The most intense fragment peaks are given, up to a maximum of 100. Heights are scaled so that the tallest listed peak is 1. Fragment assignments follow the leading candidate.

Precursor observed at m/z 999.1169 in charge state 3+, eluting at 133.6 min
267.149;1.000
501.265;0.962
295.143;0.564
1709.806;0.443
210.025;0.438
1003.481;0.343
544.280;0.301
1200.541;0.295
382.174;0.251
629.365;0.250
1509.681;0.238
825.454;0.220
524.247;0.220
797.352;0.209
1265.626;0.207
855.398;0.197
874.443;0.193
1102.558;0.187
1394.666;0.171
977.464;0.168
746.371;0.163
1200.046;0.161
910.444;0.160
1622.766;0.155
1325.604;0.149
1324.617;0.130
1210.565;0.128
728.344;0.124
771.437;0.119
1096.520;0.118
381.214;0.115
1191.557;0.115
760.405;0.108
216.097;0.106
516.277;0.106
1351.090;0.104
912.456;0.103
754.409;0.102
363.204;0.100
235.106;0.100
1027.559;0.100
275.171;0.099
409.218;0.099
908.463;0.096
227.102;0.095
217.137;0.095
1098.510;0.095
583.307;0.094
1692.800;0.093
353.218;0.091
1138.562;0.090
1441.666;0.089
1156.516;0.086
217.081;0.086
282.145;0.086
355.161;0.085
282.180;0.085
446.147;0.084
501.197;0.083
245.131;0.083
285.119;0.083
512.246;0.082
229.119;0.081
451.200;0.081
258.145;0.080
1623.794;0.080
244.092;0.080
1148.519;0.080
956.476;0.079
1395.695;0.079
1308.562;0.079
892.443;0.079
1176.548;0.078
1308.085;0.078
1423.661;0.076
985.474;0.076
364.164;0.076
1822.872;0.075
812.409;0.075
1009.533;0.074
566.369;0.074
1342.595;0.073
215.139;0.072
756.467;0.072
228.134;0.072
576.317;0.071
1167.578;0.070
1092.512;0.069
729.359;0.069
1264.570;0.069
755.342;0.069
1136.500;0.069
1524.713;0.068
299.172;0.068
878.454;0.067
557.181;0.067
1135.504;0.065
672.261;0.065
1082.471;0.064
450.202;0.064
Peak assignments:
- y2 +QK, 275.17
- y4 +PE, 501.27
- y5 +K, 629.37
- y6 +M, 760.41
- y7 +N, 874.44
- y8 +E, 1003.48
- y9 +V, 1102.56
- y10 +Y, 1265.63
- y11 +E, 1394.67
- y12 +D, 1509.68
- y12^2, 755.34
- y13 +L, 1622.77
- y14 +S, 1709.81
- y14^2, 855.40
- y15 +I, 1822.87
- y16^2 +M, 977.46
- y19^2 +END, 1156.52
- y20^2 +S, 1200.05
- y23^2 +SSQ, 1351.09
- b2 +FF, 295.14
- b3 +S, 382.17
- y2-17, 258.15
- y8-18, 985.47
- y14-17, 1692.80
- y23-17^2, 1342.60
- b3-18, 364.16
- b4-18, 451.20
- a2, 267.15
- internal-SQ, 216.10
- internal-SE, 217.08
- internal-MI-28, 217.14
- internal-PE, 227.10
- internal-LD, 229.12
- internal-FS, 235.11
- internal-EN, 244.09
- internal-MI, 245.13
- internal-PEQ, 355.16
- internal-SEND, 446.15
- y20^2 iso1, 1200.54
Interpretation: FFSSQSENDMISLDEYVENMKPEQK - 99%
Mods: none
Precursor error: +0.9 ppm
Matched intensity: 55%
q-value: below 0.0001
Observed mass: 2994.329 Da
Order taken from the database: S4-Q5, E7-D9, P22-E23, Q24-K25

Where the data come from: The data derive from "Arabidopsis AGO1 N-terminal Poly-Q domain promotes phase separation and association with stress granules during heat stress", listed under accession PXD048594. Species sampled: Arabidopsis thaliana. Sample conditions: material: seedlings, GFP immunoprecipitate. Proteins were digested with trypsin. Measured on Q Exactive Plus.